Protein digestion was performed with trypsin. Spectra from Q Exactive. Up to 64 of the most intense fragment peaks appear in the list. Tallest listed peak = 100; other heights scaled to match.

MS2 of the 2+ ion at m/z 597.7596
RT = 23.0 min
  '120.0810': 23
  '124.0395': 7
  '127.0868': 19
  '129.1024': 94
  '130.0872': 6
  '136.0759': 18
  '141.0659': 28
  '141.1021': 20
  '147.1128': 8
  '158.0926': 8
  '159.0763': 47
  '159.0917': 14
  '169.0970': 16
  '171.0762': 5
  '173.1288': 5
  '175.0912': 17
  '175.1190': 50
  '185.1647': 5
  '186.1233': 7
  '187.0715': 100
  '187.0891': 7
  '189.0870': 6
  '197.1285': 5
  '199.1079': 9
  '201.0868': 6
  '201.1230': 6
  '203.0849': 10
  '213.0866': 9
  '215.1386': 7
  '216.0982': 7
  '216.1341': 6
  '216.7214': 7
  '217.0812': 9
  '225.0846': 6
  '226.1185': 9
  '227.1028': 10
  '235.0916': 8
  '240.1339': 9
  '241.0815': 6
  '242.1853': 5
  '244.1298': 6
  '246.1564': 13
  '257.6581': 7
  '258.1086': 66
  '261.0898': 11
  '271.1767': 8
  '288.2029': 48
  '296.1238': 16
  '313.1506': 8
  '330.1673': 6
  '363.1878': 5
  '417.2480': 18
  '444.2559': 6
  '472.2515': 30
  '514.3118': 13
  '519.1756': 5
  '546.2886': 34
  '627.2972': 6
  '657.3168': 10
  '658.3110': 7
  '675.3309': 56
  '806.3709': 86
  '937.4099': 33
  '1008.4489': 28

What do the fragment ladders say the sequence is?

The precursor at m/z 597.7596, charge 2+, has a neutral mass of 1193.505 Da.

y ladder as read from the C-terminus, with water plus a proton (19.018) as the base:
y1 175.1190: +156.1012 = R
y2 288.2029: +113.0839 = L/I
y3 417.2480: +129.0451 = E
y4 546.2886: +129.0406 = E
y5 675.3309: +129.0423 = E
y6 806.3709: +131.0400 = M
y7 937.4099: +131.0390 = M
y8 1008.4489: +71.0390 = A
Delta mass, final y ion to intact peptide (MH+): 186.06 = possibly W, or A + D, or E + G (order not shown)

b-ion ladder, read starting at the N-terminus, from a single proton (1.007):
b? 187.0715: +186.0642 = possibly W, or A + D, or E + G (order not shown)
b? 258.1086: +71.0371 = A

The steps fix <gap 186.0642>AMMEEELR, where a mass stands for residues that they leave open. L = Leu or Ile.

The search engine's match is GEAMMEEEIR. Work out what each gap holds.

186.0642 Da is GE, whose residues add up to 186.064.
Total: 1193.506 Da calculated, 1193.505 Da from the precursor.

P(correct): 0.99
Annotation: 158.0926 y1-NH3 | 159.0763 a2 | 175.0912 int AM-CO | 175.1190 y1 | 187.0715 b2 | 201.0868 int EA | 203.0849 int AM | 258.1086 b3 | 261.0898 int ME | 271.1767 y2-NH3 | 288.2029 y2 | 417.2480 y3 | 519.1756 int MEEE | 546.2886 y4 | 657.3168 y5-H2O | 658.3110 y5-NH3 | 675.3309 y5 | 806.3709 y6 | 937.4099 y7 | 1008.4489 y8